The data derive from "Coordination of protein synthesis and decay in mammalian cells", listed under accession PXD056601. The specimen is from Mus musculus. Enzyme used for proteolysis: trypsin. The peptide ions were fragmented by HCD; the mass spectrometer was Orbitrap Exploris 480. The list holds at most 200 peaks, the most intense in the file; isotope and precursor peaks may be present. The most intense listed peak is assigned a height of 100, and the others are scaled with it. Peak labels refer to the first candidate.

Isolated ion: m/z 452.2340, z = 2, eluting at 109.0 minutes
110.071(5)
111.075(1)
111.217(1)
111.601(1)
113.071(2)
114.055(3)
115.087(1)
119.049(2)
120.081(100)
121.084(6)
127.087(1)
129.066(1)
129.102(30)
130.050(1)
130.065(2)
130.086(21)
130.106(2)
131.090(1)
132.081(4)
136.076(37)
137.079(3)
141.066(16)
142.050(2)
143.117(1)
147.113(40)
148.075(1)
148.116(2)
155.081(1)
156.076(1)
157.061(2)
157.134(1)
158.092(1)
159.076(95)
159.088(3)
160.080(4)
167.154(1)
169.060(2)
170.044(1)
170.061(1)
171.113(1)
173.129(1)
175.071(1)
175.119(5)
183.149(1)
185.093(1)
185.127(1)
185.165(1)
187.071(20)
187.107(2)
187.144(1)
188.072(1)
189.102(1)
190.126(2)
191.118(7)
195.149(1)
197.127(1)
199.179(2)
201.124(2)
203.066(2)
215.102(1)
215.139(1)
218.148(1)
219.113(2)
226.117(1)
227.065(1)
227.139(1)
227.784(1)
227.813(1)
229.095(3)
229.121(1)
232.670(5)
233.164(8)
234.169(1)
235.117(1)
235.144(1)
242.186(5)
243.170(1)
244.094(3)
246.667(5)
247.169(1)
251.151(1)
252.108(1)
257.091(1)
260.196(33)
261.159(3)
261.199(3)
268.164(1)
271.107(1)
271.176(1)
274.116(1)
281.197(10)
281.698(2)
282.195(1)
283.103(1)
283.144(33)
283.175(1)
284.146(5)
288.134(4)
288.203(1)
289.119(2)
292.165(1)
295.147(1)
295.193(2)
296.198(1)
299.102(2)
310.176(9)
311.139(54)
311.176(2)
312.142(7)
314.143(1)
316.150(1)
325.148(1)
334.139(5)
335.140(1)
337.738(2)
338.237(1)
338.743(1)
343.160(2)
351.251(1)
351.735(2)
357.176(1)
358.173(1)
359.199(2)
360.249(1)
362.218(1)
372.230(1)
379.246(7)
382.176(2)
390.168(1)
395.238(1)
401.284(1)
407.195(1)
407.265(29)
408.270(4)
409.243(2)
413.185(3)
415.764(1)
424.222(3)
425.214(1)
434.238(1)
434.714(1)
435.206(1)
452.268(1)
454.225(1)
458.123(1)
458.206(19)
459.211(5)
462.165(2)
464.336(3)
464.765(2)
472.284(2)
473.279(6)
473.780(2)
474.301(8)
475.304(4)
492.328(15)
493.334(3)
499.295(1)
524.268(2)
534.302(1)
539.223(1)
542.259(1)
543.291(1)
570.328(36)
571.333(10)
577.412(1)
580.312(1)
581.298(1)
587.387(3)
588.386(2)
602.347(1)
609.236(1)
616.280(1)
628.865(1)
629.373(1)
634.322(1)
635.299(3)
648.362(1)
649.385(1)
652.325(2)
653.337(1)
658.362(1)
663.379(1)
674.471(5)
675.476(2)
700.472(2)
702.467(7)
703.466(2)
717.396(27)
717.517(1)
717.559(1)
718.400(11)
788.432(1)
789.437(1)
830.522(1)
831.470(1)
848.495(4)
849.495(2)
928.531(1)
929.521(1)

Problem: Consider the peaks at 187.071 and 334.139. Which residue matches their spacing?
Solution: Subtraction gives 147.068, which matches the residue mass of phenylalanine (F) (147.068).

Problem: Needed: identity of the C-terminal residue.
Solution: Lysine (K).

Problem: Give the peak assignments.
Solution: [(147.113, "y1"), (260.196, "y2"), (407.265, "y3"), (570.328, "y4"), (717.396, "y5"), (359.199, "y5++"), (788.432, "y6"), (187.071, "b2"), (334.139, "b3"), (129.102, "y1-H2O"), (130.086, "y1-NH3"), (242.186, "y2-H2O"), (243.170, "y2-NH3"), (169.060, "b2-H2O"), (159.076, "a2"), (191.118, "internal AF-CO"), (219.113, "internal AF"), (233.164, "internal FL-CO"), (261.159, "internal FL"), (283.144, "internal FY-CO"), (311.139, "internal FY"), (382.176, "internal AFY"), (424.222, "internal YFL"), (458.206, "internal FYF"), (120.081, "imm F"), (136.076, "imm Y"), (121.084, "imm F isotope"), (131.090, "y1-NH3 isotope"), (137.079, "imm Y isotope"), (148.116, "y1 isotope"), (160.080, "a2 isotope"), (234.169, "internal FL-CO isotope"), (261.199, "y2 isotope"), (284.146, "internal FY-CO isotope"), (312.142, "internal FY isotope"), (335.140, "b3 isotope"), (408.270, "y3 isotope"), (459.211, "internal FYF isotope"), (571.333, "y4 isotope"), (718.400, "y5 isotope"), (789.437, "y6 isotope")]

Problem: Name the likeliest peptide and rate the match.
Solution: DAFYFLK - 99%

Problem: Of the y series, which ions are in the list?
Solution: y1, y2, y3, y4, y5 and y6.